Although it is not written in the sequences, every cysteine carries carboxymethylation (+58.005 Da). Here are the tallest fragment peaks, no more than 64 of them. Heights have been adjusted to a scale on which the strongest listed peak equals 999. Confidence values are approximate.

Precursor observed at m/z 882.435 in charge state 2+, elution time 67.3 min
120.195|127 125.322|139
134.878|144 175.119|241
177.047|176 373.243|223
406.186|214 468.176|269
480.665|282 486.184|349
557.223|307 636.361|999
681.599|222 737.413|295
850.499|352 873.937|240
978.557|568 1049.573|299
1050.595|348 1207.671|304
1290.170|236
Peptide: [-17.0265]-QASTDAGTAGALTPQHVR
Conf.: 0.90
Alternatives: nothing close
Modified residues: cyclisation to pyroglutamate on the N-terminus; Elemental formula: C73H118N24O27; Calculated mass: 1762.8598 Da; Share of listed intensity explained: 67%; From protein: Transcriptional coactivator YAP1 (YAP1, P46937); Location: 107-124; Protein's organism: Homo sapiens; Order not shown by the fragments: Q1-D5, G7-T8, G10-A11, P14-V17
Peak assignments: 175.119 y(1), 468.176 b(5)-18, 486.184 b(5), 557.223 b(6), 636.361 y(5), 737.413 y(6), 850.499 y(7), 873.937 prec-17^2+, 978.557 y(9), 1049.573 y(10), 1207.671 y(12)

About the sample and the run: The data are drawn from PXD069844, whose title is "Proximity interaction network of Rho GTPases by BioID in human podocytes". Sample from Homo sapiens. Enzymatic digestion was performed using trypsin. Instrument for these spectra: Orbitrap Fusion.